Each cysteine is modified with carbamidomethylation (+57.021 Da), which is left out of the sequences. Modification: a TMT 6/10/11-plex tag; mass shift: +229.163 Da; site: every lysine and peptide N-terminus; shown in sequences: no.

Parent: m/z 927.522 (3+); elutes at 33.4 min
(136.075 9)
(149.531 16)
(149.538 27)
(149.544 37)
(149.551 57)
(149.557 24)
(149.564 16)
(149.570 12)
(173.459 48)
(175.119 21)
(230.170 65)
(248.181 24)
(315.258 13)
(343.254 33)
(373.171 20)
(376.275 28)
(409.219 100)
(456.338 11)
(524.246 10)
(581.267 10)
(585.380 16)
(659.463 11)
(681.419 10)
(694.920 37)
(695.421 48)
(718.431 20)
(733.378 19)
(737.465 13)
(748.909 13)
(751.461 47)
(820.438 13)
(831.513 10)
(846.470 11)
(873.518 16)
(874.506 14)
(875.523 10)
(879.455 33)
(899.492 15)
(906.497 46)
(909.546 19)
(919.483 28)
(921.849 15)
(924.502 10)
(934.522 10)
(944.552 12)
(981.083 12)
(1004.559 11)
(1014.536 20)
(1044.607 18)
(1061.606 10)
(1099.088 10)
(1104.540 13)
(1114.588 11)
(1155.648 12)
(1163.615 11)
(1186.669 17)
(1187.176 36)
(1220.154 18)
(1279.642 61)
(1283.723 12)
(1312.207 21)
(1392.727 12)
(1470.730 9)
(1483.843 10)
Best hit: LLEFNQGKLPFAAAQIGN(+0.98)SFR (firm)
Modified residues: deamidation on N18
Elemental formula: C123[13C]8H204N30[15N]2O34
Monoisotopic mass: 2779.5427 Da
Intensity explained: 44%
Taxon: Homo sapiens
Neutral mass: 2779.544 Da
Explained peaks:
(136.075 9) = n/a
(149.531 16) = n/a
(149.538 27) = n/a
(149.544 37) = n/a
(149.551 57) = n/a
(149.557 24) = n/a
(149.564 16) = n/a
(149.570 12) = n/a
(173.459 48) = n/a
(175.119 21) = y1
(230.170 65) = intact tag
(248.181 24) = n/a
(315.258 13) = a1
(343.254 33) = b1
(373.171 20) = internal IGN(+0.98)S
(376.275 28) = n/a
(409.219 100) = y3
(456.338 11) = b2
(524.246 10) = y4
(581.267 10) = y5
(585.380 16) = b3
(659.463 11) = n/a
(681.419 10) = n/a
(694.920 37) = b8++
(695.421 48) = b8++ M+1
(718.431 20) = n/a
(733.378 19) = n/a
(737.465 13) = n/a
(748.909 13) = n/a
(751.461 47) = b9++
(820.438 13) = n/a
(831.513 10) = n/a
(846.470 11) = n/a
(873.518 16) = b11++
(874.506 14) = n/a
(875.523 10) = n/a
(879.455 33) = n/a
(899.492 15) = n/a
(906.497 46) = n/a
(909.546 19) = n/a
(919.483 28) = n/a
(921.849 15) = precursor-NH3+++
(924.502 10) = n/a
(934.522 10) = n/a
(944.552 12) = b13++
(981.083 12) = n/a
(1004.559 11) = n/a
(1014.536 20) = b7-NH3
(1044.607 18) = n/a
(1061.606 10) = n/a
(1099.088 10) = n/a
(1104.540 13) = n/a
(1114.588 11) = n/a
(1155.648 12) = n/a
(1163.615 11) = n/a
(1186.669 17) = b18++
(1187.176 36) = b18++ M+1
(1220.154 18) = n/a
(1279.642 61) = y12
(1283.723 12) = n/a
(1312.207 21) = n/a
(1392.727 12) = y13
(1470.730 9) = n/a
(1483.843 10) = n/a

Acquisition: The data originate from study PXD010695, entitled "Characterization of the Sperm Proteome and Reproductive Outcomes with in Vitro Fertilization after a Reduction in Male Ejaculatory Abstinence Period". Species of origin: Homo sapiens. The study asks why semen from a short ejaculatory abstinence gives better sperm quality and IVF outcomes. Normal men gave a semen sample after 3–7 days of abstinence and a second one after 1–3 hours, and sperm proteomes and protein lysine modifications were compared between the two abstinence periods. The sample: material: sperm from semen; clinical group: normal. Enzymatic digestion was performed using trypsin. Instrument: Orbitrap Fusion (fragmentation by HCD).